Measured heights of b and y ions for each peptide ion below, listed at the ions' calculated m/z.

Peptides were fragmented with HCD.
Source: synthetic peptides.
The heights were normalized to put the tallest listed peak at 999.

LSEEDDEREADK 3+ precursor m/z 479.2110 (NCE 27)
147.113 [54] y1 | 201.123 [68] b2 | 262.140 [17] y2 | 309.664 [5] y5 2+ |
333.177 [13] y3 | 374.185 [75] y6 2+ | 431.699 [20] y7 2+ | 462.219 [6] y4 |
489.212 [37] y8 2+ | 553.733 [128] y9 2+ | 618.255 [357] y10 2+ | 661.771 [999] y11 2+ |
689.262 [6] b6 | 747.363 [20] y6 | 862.390 [12] y7 | 977.417 [19] y8 |
1106.460 [17] y9

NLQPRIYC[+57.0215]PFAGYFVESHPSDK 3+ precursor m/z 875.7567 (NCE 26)
147.113 [65] y1 | 228.134 [82] b2 | 356.193 [86] b3 | 446.225 [449] y4 |
523.251 [360] y9 2+ | 523.266 [360] b8 2+ | 583.283 [88] y5 | 633.293 [127] y11 2+ |
645.327 [280] b10 2+ | 668.812 [97] y12 2+ | 670.315 [110] y6 | 680.845 [357] b11 2+ |
709.356 [403] b12 2+ | 790.873 [508] y14 2+ | 790.888 [508] b13 2+ | 799.358 [293] y7 |
898.427 [484] y8 | 1045.495 [999] y9 | 1045.525 [999] b8 | 1090.523 [98] b18 2+ |
1135.539 [352] y19 2+ | 1199.568 [79] y20 2+ | 1208.558 [90] y10 | 1265.580 [620] y11 |
1289.646 [100] b10 | 1336.617 [298] y12 | 1360.683 [185] b11 | 1417.704 [172] b12 |
1580.738 [118] y14 | 1580.768 [118] b13

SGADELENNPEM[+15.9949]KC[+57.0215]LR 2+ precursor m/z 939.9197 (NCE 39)
145.061 [879] b2 | 175.119 [837] y1 | 216.098 [836] b3 | 288.203 [367] y2 |
331.125 [999] b4 | 448.234 [621] y3 | 460.167 [539] b5 | 573.251 [145] b6 |
576.329 [591] y4 | 949.459 [473] y7 | 1063.502 [109] y8 | 1177.545 [182] y9 |
1306.588 [152] y10

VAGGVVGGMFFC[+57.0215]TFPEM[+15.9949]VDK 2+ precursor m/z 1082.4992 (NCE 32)
171.113 [121] b2 | 262.140 [82] y2 | 285.156 [908] b4 | 361.208 [91] y3 |
384.224 [580] b5 | 483.293 [67] b6 | 508.244 [123] y4 | 728.376 [89] b9 |
734.339 [999] y6 | 875.444 [66] b10 | 881.407 [151] y7 | 982.455 [135] y8 |
1142.486 [173] y9 | 1289.554 [166] y10 | 1436.622 [189] y11 | 1624.684 [86] y13 |
1681.706 [198] y14

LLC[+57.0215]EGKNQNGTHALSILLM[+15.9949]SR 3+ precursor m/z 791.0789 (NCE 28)
175.119 [127] y1 | 227.175 [599] b2 | 262.151 [89] y2 | 387.206 [531] b3 |
409.186 [118] y3 | 418.239 [91] y7 2+ | 516.249 [105] b4 | 522.270 [362] y4 |
578.829 [518] y10 2+ | 629.353 [75] y11 2+ | 635.354 [452] y5 | 657.864 [74] y12 2+ |
676.822 [768] b12 2+ | 701.365 [116] b6 | 712.341 [999] b13 2+ | 748.439 [312] y6 |
768.883 [635] b14 2+ | 812.399 [285] b15 2+ | 835.471 [926] y7 | 835.936 [404] y15 2+ |
868.941 [109] b16 2+ | 899.983 [165] y16 2+ | 925.483 [210] b17 2+ | 928.494 [729] y17 2+ |
943.467 [104] b8 | 948.555 [816] y8 | 993.015 [553] y18 2+ | 1019.592 [643] y9 |
1057.510 [129] b9 | 1073.031 [878] y19 2+ | 1156.651 [113] y10 | 1215.579 [172] b11

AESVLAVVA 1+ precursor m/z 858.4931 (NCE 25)
189.123 [21] y2 | 201.087 [39] b2 | 288.119 [37] b3 | 288.192 [11] y3 |
359.229 [14] y4 | 387.187 [146] b4 | 500.271 [219] b5 | 571.309 [741] b6 |
670.377 [999] b7 | 769.445 [266] b8

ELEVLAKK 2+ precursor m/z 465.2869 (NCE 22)
147.113 [205] y1 | 243.134 [296] b2 | 275.208 [117] y2 | 344.224 [135] y6 2+ |
346.245 [287] y3 | 372.177 [133] b3 | 400.766 [209] y7 2+ | 459.329 [639] y4 |
471.245 [82] b4 | 558.397 [497] y5 | 584.329 [19] b5 | 655.366 [53] b6 |
687.440 [999] y6 | 783.461 [74] b7 | 800.524 [49] y7

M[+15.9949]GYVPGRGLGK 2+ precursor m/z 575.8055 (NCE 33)
147.113 [24] y1 | 204.134 [36] y2 | 205.064 [197] b2 | 317.218 [6] y3 |
342.711 [58] y7 2+ | 368.127 [468] b3 | 374.240 [8] y4 | 392.245 [9] y8 2+ |
467.196 [30] b4 | 502.288 [7] y10 2+ | 587.362 [32] y6 | 684.415 [999] y7 |
777.371 [6] b7 | 783.484 [264] y8 | 946.547 [66] y9 | 1003.568 [66] y10